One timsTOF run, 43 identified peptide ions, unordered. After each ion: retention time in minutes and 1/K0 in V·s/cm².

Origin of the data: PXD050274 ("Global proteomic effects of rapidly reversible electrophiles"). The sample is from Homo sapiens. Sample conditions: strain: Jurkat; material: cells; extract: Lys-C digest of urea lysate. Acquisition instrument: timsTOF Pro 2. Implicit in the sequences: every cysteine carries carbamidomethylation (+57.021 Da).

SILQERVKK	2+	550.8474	16.2	0.887
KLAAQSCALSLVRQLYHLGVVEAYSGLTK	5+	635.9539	47.7	0.888
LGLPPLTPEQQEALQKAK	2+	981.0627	32.4	1.197
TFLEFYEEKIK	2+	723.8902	35.9	1.045
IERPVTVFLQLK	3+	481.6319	36.1	0.805
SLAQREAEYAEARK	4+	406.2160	19.2	0.724
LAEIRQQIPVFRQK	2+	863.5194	27.6	1.099
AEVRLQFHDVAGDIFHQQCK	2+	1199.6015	32.2	1.256
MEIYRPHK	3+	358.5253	17.6	0.713
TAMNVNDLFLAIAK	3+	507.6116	46.8	0.784
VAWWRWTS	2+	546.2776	40.2	0.834
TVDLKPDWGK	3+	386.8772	26.3	0.758
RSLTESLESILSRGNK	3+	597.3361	36.3	0.878
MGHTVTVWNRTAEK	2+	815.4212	20.3	1.059
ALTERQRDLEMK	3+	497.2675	18.1	0.782
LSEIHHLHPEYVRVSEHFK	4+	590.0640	23.4	0.928
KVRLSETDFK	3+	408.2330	19.3	0.724
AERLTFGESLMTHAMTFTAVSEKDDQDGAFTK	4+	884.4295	39.4	1.098
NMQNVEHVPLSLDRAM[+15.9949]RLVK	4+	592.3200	29.2	0.850
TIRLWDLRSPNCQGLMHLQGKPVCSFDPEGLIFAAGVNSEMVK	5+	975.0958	44.5	1.112
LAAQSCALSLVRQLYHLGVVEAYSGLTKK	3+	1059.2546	48.8	1.244
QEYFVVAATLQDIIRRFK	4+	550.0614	51.1	0.799
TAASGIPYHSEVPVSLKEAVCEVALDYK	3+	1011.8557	40.1	1.198
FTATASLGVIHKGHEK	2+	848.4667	21.2	1.176
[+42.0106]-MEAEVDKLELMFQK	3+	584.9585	49.4	0.836
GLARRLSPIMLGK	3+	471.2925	26.8	0.805
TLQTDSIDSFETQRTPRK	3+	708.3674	24.8	0.924
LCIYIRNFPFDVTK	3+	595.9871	41.1	0.839
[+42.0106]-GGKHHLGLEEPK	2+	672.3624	15.7	0.966
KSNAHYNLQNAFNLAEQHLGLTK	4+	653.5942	36.5	0.930
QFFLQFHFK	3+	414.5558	39.2	0.737
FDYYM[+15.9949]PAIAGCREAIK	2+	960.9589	30.1	1.197
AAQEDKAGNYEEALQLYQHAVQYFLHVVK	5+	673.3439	51.7	0.914
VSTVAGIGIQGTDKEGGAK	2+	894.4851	24.0	1.195
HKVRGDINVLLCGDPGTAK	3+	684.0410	24.8	0.901
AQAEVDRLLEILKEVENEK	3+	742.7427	46.8	0.984
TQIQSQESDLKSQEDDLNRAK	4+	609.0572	22.7	0.878
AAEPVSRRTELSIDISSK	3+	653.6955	25.0	0.897
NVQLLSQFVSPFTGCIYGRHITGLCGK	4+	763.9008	43.6	0.978
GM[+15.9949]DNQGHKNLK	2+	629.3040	26.5	0.987
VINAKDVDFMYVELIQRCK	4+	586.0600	39.8	0.858
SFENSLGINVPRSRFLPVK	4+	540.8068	34.7	0.838
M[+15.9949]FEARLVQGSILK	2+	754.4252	31.0	1.071